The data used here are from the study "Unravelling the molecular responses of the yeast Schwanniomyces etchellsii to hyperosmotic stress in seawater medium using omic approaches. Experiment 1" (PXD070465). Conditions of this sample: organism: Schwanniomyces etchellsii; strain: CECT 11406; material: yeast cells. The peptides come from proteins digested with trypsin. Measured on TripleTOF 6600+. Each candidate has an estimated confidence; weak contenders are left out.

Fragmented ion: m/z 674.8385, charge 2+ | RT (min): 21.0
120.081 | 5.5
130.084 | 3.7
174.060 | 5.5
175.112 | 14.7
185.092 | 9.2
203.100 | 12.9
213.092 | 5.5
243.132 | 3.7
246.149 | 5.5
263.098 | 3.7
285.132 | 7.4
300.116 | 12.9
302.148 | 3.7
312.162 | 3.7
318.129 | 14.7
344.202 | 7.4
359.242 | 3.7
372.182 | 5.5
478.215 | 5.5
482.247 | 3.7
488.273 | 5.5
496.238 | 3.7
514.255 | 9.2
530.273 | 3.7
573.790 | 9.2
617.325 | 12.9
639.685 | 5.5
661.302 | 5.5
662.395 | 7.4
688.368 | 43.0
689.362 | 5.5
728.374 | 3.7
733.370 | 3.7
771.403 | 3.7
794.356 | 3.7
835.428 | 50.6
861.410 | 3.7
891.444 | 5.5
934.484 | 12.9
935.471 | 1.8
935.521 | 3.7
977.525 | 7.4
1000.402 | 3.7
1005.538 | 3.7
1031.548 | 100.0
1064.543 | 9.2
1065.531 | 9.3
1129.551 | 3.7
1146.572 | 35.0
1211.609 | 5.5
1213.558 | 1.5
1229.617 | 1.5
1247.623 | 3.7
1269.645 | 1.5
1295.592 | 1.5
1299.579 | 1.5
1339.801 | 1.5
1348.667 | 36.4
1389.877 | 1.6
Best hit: TTDPVFAEEIAR
Reliability: 99%
PTMs: none | Elemental formula: C59H93N15O21 | Intensity explained: 69% | Backbone bonds with an ion: 9 of 11 | Order taken from the database: I10-R12
Annotated peaks: 359.242 y3; 488.273 y4; 617.325 y5; 688.368 y6; 835.428 y7; 934.484 y8; 1031.548 y9; 1146.572 y10; 573.790 y10²⁺; 1247.623 y11; 203.100 b2; 318.129 b3; 514.255 b5; 861.410 b8; 1129.551 y10-NH3; 1229.617 y11-H2O; 185.092 b2-H2O; 300.116 b3-H2O; 496.238 b5-H2O; 1348.667 precursor; 243.132 int. EI; 120.081 imm F